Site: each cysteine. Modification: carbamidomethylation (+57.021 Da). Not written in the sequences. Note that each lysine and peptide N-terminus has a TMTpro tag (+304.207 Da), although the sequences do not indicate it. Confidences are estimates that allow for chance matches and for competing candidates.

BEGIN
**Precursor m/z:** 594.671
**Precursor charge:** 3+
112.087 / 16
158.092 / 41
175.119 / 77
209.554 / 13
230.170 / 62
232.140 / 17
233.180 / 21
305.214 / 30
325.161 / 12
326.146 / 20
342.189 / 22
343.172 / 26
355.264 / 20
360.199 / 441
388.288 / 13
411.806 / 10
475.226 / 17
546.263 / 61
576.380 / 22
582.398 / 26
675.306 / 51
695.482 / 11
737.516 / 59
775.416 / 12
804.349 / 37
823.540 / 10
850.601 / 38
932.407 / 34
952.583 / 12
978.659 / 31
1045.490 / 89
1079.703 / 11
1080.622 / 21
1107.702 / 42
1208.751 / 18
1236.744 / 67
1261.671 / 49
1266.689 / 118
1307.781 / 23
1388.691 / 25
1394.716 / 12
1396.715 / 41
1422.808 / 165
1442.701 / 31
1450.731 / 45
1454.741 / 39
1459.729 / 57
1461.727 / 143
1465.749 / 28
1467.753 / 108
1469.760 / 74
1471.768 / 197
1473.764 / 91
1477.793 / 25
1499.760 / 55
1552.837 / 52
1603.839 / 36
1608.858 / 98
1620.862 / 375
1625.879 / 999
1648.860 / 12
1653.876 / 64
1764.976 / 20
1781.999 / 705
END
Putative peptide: KLQEEADQGR (0.99)
Mods: only the fixed ones; Monoisotopic mass: 1780.9929 Da; Matched intensity: 41%; Bonds covered: 9 of 9; From protein: Antithrombin-III (SERPINC1, A0A9F2KUX5); Organism: Python bivittatus; Measured neutral mass: 1780.991 Da
Identified fragments:
ion	m/z
Imm-R-NH3	112.087
y1-NH3	158.092
y1	175.119
y2	232.140
intact tag	305.214
y3-H2O	342.189
y3-NH3	343.172
y3	360.199
y4	475.226
y5	546.263
y6	675.306
b1	737.516
y7	804.349
b2	850.601
y8	932.407
b3	978.659
y9	1045.490
a4	1079.703
b4	1107.702
a5	1208.751
b5	1236.744
b6	1307.781
b7	1422.808
parent	1781.999

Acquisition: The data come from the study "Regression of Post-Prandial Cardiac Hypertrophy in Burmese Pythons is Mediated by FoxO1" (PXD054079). Origin (species): Python bivittatus. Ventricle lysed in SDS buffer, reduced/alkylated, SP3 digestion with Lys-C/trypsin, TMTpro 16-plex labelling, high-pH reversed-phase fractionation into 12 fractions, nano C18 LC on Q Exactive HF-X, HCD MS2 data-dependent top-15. Sample conditions: material: heart ventricle tissue; mixed: pooled feeding timepoints (TMT multiplex). Cleavage enzyme: trypsin. The mass spectrometer used for acquisition was Q Exactive HF-X. Peaks come from MaxQuant's processed lists, in which most multiply charged fragments are given as 1+.